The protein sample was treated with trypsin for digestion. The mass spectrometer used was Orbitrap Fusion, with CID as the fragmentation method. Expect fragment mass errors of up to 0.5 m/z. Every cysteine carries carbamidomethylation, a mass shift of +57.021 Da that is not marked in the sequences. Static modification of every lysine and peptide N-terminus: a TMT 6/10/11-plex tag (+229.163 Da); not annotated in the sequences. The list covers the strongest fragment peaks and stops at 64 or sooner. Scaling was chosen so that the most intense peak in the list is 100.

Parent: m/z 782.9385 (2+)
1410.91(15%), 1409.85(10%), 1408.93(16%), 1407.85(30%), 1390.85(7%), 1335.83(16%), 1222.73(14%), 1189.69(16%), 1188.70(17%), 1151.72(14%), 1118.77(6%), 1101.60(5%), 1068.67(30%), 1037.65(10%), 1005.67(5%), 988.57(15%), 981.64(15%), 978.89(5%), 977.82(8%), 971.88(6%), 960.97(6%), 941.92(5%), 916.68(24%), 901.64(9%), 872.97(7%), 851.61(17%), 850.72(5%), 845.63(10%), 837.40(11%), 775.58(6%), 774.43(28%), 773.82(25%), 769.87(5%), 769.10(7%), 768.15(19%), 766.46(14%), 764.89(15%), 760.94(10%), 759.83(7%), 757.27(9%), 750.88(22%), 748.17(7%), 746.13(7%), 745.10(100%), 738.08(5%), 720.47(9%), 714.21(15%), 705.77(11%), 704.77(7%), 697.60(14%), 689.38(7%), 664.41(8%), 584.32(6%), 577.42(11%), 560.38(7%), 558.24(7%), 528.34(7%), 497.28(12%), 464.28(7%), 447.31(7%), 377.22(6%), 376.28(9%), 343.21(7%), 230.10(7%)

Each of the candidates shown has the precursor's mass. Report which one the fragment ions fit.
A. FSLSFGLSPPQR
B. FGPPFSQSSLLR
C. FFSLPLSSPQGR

Answer: A
Count of matched b and y ions: 14 for A, 4 for B and 3 for C.

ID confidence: near certain
Peak identities:
  447.31 b2-NH3
  464.28 b2
  497.28 y4
  560.38 b3-NH3
  577.42 b3
  584.32 y5
  664.41 b4
  697.60 y6
  773.82 precursor-H2O²⁺
  901.64 y8
  981.64 b7
  988.57 y9
  1068.67 b8
  1101.60 y10
  1188.70 y11
  1189.69 y11 M+1
  1390.85 b11